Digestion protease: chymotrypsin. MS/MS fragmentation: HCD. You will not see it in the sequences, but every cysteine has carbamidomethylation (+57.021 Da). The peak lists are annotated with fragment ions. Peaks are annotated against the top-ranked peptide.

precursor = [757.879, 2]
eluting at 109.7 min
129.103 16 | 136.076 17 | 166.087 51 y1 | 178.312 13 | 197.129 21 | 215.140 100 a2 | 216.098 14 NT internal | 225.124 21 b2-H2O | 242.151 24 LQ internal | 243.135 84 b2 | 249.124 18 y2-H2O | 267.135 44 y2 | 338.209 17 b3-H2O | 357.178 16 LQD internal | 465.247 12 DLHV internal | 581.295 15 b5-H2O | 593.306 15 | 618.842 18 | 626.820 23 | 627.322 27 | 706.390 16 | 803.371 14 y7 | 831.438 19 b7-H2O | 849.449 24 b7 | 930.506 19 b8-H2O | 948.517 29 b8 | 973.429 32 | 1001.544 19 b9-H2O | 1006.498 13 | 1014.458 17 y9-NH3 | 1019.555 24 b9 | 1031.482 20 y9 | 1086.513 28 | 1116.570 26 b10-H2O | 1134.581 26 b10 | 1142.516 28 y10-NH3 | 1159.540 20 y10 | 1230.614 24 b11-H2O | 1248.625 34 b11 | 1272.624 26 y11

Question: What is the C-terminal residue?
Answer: Phenylalanine [F].

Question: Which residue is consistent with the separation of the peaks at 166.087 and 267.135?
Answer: With a residue mass of 101.048, threonine (T) matches the gap of 101.048.

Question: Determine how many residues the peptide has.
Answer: Peptide length = 13 residues.

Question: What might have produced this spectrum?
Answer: ELLQDLHVADNTF - 99%